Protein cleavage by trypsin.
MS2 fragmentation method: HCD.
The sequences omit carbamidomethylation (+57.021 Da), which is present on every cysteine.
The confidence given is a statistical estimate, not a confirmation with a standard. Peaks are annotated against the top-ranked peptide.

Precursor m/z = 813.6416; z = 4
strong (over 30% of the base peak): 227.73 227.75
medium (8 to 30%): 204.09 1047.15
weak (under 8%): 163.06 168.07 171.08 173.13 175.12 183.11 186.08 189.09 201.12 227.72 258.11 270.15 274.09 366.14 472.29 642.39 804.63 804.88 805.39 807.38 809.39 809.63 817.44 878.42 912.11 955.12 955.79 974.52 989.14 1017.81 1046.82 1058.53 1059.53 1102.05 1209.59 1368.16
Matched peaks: 175.12 is y1 +R, 472.29 is y4 +SPI, 642.39 is y6 +AV, 974.52 is y10, 817.44 is y15++, 1058.53 is y19++, 1102.05 is y20++ +S, 1209.59 is y22++ +SQ, 878.42 is y24+++ +SQ, 912.11 is y25+++ +T, 955.12 is y26+++ +E, 1017.81 is y28+++ +ST, 1046.82 is y29+++ +S, 201.12 is b2 +LS, 183.11 is b2-H2O, 270.15 is b3-H2O, 173.13 is a2, 809.39 is prec-NH3++++, 809.63 is prec-NH3++++ iso1, 1047.15 is y29+++ iso1
Top candidate: LSSTETSQSQSSHEEFRQEVTGSSAVSPIR
Confidence: strong
Mods: none
Elemental formula: C133H215N41O54
Calculated mass: 3250.5338 Da
Precursor mass error: +1.1 ppm
Bonds covered: 13 of 29
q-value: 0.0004
Precursor neutral mass: 3250.537 Da